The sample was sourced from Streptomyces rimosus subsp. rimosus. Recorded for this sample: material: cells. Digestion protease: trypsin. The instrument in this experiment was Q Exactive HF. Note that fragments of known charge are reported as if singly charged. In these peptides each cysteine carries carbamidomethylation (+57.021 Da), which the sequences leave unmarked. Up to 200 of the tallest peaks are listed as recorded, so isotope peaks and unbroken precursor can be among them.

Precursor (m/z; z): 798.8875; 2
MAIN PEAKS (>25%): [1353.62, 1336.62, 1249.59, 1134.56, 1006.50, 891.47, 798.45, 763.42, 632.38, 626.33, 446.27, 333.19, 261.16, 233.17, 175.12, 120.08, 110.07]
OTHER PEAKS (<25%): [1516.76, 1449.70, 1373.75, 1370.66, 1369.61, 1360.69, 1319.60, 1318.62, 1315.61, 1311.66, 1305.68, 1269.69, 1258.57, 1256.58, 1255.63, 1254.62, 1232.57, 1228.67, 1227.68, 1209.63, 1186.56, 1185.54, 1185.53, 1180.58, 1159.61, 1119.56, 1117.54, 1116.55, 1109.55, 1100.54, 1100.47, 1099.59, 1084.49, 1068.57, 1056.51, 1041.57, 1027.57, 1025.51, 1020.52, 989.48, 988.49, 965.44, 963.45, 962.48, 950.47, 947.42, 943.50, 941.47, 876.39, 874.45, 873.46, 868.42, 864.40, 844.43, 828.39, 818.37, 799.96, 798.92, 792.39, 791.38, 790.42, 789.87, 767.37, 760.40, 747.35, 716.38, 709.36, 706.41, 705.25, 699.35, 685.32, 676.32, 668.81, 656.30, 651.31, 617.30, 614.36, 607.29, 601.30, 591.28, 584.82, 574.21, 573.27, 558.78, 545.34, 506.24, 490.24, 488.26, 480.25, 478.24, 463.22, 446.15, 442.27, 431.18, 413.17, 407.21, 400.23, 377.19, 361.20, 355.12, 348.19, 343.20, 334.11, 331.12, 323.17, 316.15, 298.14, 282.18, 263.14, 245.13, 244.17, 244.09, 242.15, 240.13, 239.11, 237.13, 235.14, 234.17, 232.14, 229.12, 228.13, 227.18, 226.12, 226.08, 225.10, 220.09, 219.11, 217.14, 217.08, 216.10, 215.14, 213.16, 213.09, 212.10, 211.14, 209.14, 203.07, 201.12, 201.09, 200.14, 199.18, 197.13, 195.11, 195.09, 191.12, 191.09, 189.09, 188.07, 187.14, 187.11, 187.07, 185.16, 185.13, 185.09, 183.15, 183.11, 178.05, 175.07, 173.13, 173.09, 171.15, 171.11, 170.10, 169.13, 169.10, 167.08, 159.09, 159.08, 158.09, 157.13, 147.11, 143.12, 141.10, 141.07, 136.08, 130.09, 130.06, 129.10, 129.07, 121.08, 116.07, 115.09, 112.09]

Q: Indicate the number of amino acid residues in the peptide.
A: A total of 14 residues.

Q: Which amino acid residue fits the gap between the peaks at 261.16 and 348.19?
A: Gap 87.03: serine (S), residue mass 87.03.

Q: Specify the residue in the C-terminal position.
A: R, arginine.

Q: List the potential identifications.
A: FLSDQDQMSVLTGR
Estimated confidence: confident

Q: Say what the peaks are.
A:
175.12,y1
232.14,y2
333.19,y3
446.27,y4
545.34,y5
632.38,y6
763.42,y7
891.47,y8
1006.50,y9
1134.56,y10
1249.59,y11
1336.62,y12
668.81,y12²⁺
1449.70,y13
261.16,b2
348.19,b3
463.22,b4
591.28,b5
158.09,y1-NH3
873.46,y8-H2O
874.45,y8-NH3
988.49,y9-H2O
989.48,y9-NH3
1116.55,y10-H2O
1117.54,y10-NH3
558.78,y10-H2O²⁺
1318.62,y12-H2O
1319.60,y12-NH3
573.27,b5-H2O
233.17,a2
141.07,internal-TG-H2O
159.08,internal-TG
169.10,internal-SV-H2O
173.13,internal-LS-CO
175.07,internal-SD-CO
183.11,internal-LS-H2O
185.16,internal-VL-CO
187.11,internal-SV
187.14,internal-LT-CO
197.13,internal-LT-H2O
201.12,internal-LS
203.07,internal-SD
213.16,internal-VL
215.14,internal-LT
216.10,internal-DQ-CO
244.09,internal-DQ
298.14,internal-LSD-H2O
316.15,internal-LSD
331.12,internal-SDQ
446.15,internal-SDQD
112.09,imm R-NH3
120.08,imm F
121.08,imm F M+1
170.10,internal-SV-H2O M+1
234.17,a2 M+1

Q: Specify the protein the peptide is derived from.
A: SPFH domain / Band 7 family protein (SRIMR7_17905, A0ABY3Z2F7), residues 92 to 105.